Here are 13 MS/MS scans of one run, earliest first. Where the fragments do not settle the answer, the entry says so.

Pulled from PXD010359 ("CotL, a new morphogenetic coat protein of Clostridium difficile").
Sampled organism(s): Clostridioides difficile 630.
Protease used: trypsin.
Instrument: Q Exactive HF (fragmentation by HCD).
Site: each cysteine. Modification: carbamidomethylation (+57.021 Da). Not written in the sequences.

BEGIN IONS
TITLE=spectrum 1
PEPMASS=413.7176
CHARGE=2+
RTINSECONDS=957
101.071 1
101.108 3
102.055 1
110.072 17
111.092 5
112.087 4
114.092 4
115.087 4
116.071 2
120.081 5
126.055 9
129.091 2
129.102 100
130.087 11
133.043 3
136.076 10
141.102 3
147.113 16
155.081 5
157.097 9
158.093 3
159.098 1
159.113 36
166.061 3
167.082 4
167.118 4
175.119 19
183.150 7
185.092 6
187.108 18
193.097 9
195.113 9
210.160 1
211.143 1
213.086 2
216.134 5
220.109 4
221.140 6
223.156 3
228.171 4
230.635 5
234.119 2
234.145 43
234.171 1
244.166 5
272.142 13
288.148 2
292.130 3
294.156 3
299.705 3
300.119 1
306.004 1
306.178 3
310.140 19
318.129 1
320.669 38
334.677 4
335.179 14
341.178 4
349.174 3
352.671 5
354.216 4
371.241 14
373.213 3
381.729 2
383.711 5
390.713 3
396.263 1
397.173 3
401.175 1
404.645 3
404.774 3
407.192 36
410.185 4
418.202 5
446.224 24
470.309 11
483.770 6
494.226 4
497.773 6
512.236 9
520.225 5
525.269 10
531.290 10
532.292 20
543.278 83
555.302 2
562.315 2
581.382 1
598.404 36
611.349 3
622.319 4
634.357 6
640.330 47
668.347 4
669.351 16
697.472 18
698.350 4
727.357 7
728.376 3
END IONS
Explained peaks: y1 +K (147.113), y2 +S (234.145), y3 +D (349.174), y4 +P (446.224), y5 +P (543.278), y5(2+) (272.142), y6 +P (640.330), y6(2+) (320.669), y7 +S (727.357), b2 +VS (187.108), y1-H2O (129.102), y1-NH3 (130.087), y2-H2O (216.134), y5-H2O (525.269), y6-H2O (622.319), a2 (159.113), int(PDS) (300.119), int(PPD) (310.140), int(PPDS) (397.173), int(PPPD) (407.192), int(PPPDS) (494.226), imm K (101.108)
Match: VSPPPDSK (0.99)
PTMs: none
Chemical formula: C36H59N9O13
Probably co-isolated: KVKVPVR (2+, m/z 413.29): y1 (175.119), b2 (228.171), y3 (371.241), y4 (470.309), y5 (598.404), y6 (697.472)

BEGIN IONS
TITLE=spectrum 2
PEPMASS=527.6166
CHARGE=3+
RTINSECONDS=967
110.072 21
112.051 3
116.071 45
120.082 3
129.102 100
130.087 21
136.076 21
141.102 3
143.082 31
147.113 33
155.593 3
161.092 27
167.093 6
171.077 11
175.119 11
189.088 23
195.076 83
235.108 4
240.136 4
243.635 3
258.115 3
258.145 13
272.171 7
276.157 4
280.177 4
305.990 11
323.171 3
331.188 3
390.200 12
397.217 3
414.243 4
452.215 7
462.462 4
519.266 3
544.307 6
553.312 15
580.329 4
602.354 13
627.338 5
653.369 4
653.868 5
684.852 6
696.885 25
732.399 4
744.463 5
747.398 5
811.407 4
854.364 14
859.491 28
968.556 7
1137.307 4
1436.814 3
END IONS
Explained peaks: y1 +K (147.113), y2 +E (276.157), y6 (744.463), y8 +SH (968.556), y9(2+) +H (553.312), y11(2+) +TV (653.369), y12(2+) +S (696.885), b2 +ST (189.088), y1-H2O (129.102), y1-NH3 (130.087), y2-H2O (258.145), y9-H2O(2+) (544.307), b2-H2O (171.077), a2 (161.092), imm H (110.072), y11(2+) isotope (653.868)
Match: STSTVHSHLNKLEK (0.99)
PTMs: none
Chemical formula: C67H113N21O23

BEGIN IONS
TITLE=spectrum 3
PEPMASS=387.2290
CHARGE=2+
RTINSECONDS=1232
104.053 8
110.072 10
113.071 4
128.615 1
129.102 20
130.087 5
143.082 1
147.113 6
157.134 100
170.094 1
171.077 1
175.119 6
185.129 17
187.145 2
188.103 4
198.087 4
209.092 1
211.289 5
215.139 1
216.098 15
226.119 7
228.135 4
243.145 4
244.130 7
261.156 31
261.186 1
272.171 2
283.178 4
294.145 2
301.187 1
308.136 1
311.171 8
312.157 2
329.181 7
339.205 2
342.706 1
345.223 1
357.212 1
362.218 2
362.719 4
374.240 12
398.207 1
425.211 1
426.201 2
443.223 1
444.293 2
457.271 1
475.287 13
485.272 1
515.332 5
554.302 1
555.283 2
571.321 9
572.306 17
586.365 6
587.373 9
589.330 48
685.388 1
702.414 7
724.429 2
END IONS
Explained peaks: y1 +K (147.113), y2 +N (261.156), y3 +L (374.240), y4 +T (475.287), y5 +N (589.330), y6 +L (702.414), b2 +AL (185.129), y1-H2O (129.102), y1-NH3 (130.087), y2-H2O (243.145), y2-NH3 (244.130), y3-NH3 (357.212), y5-H2O (571.321), y5-NH3 (572.306), y6-NH3 (685.388), y6-H2O(2+) (342.706), a2 (157.134), int(TL-CO) (187.145), int(NT-CO) (188.103), int(NT-H2O) (198.087), int(TL) (215.139), int(NT) (216.098), int(LN) (228.135), int(LNT-H2O) (311.171), int(LNT) (329.181), int(NTLN) (443.223)
Match: ALNTLNK (0.99)
PTMs: none
Chemical formula: C33H60N10O11
Probably co-isolated: GGMTSHAAVVAR (3+, m/z 386.20): y1 (175.119), y3 (345.223), y4 (444.293), y5 (515.332), y6 (586.365)

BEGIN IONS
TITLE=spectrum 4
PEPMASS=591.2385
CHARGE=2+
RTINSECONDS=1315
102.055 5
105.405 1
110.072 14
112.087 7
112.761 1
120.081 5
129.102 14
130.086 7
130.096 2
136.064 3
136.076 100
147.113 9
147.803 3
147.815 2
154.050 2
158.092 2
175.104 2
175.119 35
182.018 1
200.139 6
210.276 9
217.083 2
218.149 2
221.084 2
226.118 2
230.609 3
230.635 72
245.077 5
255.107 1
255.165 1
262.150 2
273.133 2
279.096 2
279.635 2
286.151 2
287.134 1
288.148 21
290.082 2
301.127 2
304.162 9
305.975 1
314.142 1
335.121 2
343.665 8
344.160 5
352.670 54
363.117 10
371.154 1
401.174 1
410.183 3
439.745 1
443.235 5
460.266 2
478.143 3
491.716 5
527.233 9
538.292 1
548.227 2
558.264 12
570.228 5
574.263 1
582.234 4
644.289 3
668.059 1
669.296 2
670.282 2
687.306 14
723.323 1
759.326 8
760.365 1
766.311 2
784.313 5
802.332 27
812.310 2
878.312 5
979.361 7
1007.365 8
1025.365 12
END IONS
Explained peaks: none made
Match: no peptide assigned

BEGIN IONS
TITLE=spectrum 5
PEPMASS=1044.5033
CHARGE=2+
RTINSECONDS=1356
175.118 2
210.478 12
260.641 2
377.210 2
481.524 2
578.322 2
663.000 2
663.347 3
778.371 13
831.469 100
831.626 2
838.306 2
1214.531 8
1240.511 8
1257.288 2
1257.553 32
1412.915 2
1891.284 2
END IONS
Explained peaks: none made
Match: none found

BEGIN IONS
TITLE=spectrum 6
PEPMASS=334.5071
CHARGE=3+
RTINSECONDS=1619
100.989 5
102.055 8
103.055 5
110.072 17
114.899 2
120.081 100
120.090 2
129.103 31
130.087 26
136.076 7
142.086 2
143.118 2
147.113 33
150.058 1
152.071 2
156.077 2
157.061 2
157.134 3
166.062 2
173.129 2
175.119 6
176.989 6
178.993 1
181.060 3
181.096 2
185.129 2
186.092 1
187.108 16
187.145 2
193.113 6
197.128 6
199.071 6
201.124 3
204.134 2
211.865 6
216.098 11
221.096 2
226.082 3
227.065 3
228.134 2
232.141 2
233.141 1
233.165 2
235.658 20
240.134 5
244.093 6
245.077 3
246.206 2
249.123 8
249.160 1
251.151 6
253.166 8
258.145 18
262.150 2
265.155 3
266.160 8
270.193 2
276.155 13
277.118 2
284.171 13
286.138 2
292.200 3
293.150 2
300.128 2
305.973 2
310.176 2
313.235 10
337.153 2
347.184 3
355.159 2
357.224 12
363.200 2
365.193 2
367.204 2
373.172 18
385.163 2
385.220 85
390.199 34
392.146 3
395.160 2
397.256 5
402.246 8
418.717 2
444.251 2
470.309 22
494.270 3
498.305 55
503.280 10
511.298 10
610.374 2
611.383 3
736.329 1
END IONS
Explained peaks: y1 +K (147.113), y2 +H (284.171), y3 +I (397.256), y4 +N (511.298), y5 +V (610.374), y6(2+) +D (363.200), b2 +FE (277.118), b3 +D (392.146), y1-H2O (129.103), y1-NH3 (130.087), y2-H2O (266.160), y4-NH3 (494.270), y7-H2O(2+) (418.717), a2 (249.123), int(NIH) (365.193), imm E (102.055), imm H (110.072), imm F (120.081)
Match: FEDVNIHK (0.95)
PTMs: none
Chemical formula: C45H68N12O14
Probably co-isolated: LRDIINEK (3+, m/z 334.20): b2 (270.193), y2 (276.155), b3 (385.220), y3 (390.199), b4 (498.305), y4 (503.280), b5 (611.383)

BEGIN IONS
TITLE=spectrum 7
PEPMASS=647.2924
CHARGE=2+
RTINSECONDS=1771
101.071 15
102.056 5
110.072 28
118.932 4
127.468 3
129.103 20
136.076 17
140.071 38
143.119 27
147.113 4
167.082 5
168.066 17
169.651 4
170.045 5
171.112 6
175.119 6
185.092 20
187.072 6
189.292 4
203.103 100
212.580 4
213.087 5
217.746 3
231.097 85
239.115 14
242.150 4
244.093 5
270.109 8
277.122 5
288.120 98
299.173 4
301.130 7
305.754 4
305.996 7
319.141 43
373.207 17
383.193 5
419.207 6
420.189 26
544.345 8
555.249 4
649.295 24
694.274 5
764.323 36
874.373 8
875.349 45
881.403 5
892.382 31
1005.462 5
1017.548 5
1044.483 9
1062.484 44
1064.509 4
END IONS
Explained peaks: none made
Match: no peptide assigned

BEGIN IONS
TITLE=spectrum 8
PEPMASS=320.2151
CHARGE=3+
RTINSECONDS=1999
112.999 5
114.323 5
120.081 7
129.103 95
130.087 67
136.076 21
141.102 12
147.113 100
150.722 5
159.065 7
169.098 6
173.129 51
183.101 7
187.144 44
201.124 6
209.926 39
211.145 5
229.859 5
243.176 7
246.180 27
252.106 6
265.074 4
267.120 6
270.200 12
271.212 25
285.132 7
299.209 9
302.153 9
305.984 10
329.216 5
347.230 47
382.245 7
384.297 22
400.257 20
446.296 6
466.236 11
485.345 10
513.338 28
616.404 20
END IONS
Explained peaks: y1 +K (147.113), y2 +V (246.180), y3 +T (347.230), y4 +V (446.296), y6 +GI (616.404), b4 (400.257), b5 +I (513.338), y1-H2O (129.103), y1-NH3 (130.087), y3-H2O (329.216), b4-H2O (382.245), a2 (187.144), a5 (485.345), int(VT-CO) (173.129), int(VT) (201.124), int(LKG) (299.209)
Match: TLKGIVTVK (0.95)
PTMs: none
Chemical formula: C44H83N11O12

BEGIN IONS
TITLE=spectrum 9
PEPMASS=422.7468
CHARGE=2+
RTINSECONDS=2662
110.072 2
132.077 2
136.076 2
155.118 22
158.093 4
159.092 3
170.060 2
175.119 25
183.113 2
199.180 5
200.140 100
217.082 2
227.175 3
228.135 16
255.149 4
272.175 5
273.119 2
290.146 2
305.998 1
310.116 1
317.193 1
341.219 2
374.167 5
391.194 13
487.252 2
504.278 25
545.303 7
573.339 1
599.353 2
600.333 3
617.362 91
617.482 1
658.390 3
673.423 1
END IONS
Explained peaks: y1 +R (175.119), y2 +D (290.146), y3 +T (391.194), y4 +L (504.278), y5 +L (617.362), b2 +LN (228.135), b3 +L (341.219), y1-NH3 (158.093), y2-NH3 (273.119), y3-NH3 (374.167), y4-NH3 (487.252), y5-H2O (599.353), y5-NH3 (600.333), a2 (200.140), int(LL-CO) (199.180), int(TD) (217.082), int(LL) (227.175)
Match: LNLLTDR (0.85) or INLTLDR (0.05)
More than one sequence is compatible with the scan.
PTMs: none
Chemical formula: C36H65N11O12

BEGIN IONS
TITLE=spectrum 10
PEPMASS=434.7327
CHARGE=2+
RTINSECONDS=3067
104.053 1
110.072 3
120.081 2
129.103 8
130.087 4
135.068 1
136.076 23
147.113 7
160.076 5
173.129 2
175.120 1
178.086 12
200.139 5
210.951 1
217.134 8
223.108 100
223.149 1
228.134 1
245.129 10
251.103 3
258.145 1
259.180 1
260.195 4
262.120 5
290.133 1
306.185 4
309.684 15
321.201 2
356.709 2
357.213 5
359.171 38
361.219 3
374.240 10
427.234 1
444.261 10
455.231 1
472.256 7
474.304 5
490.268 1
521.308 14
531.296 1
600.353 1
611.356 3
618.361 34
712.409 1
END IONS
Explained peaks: y1 +K (147.113), y2 +I (260.195), y3 +N (374.240), y4 +F (521.308), y5 +P (618.361), y5(2+) (309.684), b2 +SY (251.103), y1-H2O (129.103), y1-NH3 (130.087), y3-NH3 (357.213), a2 (223.108), int(NI-CO) (200.139), int(PF-CO) (217.134), int(NI) (228.134), int(PF) (245.129), int(FN) (262.120), int(PFN) (359.171), int(PFNI) (472.256), imm F (120.081), imm Y (136.076)
Match: SYPFNIK (0.90)
PTMs: none
Chemical formula: C42H61N9O11

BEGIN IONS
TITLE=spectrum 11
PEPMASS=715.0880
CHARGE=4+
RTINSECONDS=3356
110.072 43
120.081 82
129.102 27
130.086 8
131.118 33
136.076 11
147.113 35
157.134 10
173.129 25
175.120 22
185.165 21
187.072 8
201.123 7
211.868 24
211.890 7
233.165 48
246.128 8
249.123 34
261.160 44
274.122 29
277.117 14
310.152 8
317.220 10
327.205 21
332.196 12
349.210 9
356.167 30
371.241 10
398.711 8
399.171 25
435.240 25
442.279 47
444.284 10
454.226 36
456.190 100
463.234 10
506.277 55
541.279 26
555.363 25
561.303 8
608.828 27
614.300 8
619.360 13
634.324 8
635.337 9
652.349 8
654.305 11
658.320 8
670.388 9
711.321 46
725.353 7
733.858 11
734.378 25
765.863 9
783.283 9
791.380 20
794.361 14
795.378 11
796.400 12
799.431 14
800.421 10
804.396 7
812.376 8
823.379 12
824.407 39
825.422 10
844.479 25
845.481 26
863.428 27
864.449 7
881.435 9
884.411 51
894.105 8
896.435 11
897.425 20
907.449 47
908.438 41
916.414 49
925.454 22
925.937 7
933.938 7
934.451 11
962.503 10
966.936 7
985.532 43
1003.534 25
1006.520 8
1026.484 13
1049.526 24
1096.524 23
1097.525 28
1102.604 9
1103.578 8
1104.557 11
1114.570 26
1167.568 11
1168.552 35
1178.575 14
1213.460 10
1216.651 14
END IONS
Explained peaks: none made
Match: none found

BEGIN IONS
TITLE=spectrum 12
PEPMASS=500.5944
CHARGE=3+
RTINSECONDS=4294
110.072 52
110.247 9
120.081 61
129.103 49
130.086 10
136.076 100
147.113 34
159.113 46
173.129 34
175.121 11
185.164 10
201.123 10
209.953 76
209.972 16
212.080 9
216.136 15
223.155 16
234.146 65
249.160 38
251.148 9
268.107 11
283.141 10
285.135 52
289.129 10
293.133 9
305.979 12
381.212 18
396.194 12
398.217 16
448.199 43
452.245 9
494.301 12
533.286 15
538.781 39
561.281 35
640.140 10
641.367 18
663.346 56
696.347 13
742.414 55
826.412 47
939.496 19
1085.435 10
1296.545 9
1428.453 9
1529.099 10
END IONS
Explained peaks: y1 +K (147.113), y2 +S (234.146), y3 +F (381.212), y4 +A (452.245), y6 +PN (663.346), y7 +Y (826.412), y8 +I (939.496), y9(2+) +H (538.781), b4 (561.281), y1-H2O (129.103), y1-NH3 (130.086), y2-H2O (216.136), a2 (249.160), a4 (533.286), int(HI-CO) (223.155), int(HI) (251.148), int(PNA) (283.141), int(FH) (285.135), int(FHI) (398.217), int(YFH) (448.199), imm H (110.072), imm F (120.081), imm Y (136.076)
Match: IYFHIYPNAFSK (0.99)
PTMs: none
Chemical formula: C75H102N16O17

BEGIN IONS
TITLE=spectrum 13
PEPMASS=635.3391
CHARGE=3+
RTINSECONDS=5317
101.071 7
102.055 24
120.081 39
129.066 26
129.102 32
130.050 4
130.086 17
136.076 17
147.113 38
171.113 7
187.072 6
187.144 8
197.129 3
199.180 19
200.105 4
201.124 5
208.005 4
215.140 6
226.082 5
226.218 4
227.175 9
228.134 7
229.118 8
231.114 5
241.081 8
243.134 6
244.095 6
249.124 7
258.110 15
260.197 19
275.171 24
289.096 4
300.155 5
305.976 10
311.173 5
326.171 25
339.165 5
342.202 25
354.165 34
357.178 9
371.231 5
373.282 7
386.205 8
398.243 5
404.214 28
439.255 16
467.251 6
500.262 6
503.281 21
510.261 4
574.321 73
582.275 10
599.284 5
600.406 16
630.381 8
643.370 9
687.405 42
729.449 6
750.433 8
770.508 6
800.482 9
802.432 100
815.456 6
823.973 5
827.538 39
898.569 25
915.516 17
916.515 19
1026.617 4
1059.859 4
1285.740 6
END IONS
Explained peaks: y1 +K (147.113), y2 +L (260.197), y3 +I (373.282), y3(2+) (187.144), y5 +NI (600.406), y7 +GL (770.508), y8 +G (827.538), y9 +A (898.569), y11 +GA (1026.617), b2 +EN (244.095), b3 +L (357.178), y1-H2O (129.102), y1-NH3 (130.086), b2-H2O (226.082), b3-H2O (339.165), b5-H2O (599.284), a1 (102.055), int(GAA) (200.105), int(GGL) (228.134), int(CGA) (289.096)
Match: ENLIM(ox)TCGAAGGLNIILK (0.99)
PTMs: oxidation on M5
Chemical formula: C81H142N22O26S2